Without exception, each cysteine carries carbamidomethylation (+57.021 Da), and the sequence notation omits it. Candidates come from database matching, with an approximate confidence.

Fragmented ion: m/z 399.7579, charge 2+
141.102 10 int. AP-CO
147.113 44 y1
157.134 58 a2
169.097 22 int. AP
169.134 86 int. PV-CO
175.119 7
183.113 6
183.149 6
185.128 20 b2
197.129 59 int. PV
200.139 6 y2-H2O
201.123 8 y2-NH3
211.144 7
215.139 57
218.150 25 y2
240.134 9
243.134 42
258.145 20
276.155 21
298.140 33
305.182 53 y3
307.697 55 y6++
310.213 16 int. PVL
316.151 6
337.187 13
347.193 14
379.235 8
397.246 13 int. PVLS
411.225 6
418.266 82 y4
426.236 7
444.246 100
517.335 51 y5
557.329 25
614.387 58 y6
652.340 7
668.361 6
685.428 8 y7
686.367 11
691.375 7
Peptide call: LAPVLSAK
Confidence: 99%
Not ruled out: nothing close
Modifications: none
Chemical formula: C37H67N9O10
Theoretical neutral mass: 797.5011 Da
Intensity explained: 62%
Cleavages seen: 7 of 7
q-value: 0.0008
Protein: Transaldolase (TALDO1, A0A5F5PF23)
Organism: Equus caballus
Precursor neutral mass: 797.501 Da

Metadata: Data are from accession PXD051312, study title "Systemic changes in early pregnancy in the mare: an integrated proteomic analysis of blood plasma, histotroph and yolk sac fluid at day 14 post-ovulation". Taxonomy: Equus caballus. The study examines systemic proteome changes in early equine pregnancy by comparing blood plasma from pregnant and non-pregnant Thoroughbred mares at day 14 after ovulation. Plasma results were aligned with proteomes of uterine fluid (histotroph) and conceptus yolk sac fluid from 14-day pregnant mares. Plasma lysed in Na2CO3 with inhibitors, sonicated, urea/thiourea denatured, reduced (DTT), alkylated (iodoacetamide), Lys-C/trypsin digested, lipids precipitated with formic acid, desalted; processed in batches of 12; LC-MS/MS on Orbitrap (Exactive Plus / Exploris 480). Digestion: trypsin. The fragments were produced by HCD.